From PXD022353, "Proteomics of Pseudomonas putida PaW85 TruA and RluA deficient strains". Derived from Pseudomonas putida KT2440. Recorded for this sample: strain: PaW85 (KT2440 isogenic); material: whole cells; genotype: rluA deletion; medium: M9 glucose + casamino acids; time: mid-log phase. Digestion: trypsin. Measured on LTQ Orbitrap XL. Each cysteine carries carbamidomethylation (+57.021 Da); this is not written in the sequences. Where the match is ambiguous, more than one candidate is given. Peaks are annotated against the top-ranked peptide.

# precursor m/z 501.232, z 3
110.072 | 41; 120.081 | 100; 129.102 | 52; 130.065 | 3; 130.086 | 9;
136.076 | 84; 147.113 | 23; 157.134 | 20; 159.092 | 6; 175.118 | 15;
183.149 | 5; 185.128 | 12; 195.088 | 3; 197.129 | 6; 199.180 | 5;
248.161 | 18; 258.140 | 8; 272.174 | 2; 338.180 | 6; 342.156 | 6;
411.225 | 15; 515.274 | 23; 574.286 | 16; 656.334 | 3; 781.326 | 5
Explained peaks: y1 147.11, y2 248.16, y3 411.23, y4 574.29, b3 342.16, b6 781.33, y1-H2O 129.10, y1-NH3 130.09, GH internal 195.09, imm H 110.07, imm F 120.08, imm Y 136.08
Proposed peptide: FGHFEYFYYTK
Certainty: 99%
Modified residues: none
Calculated mass: 1500.6714 Da
Matched intensity: 76%
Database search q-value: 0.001
Organism: Pseudomonas putida
Measured neutral mass: 1500.674 Da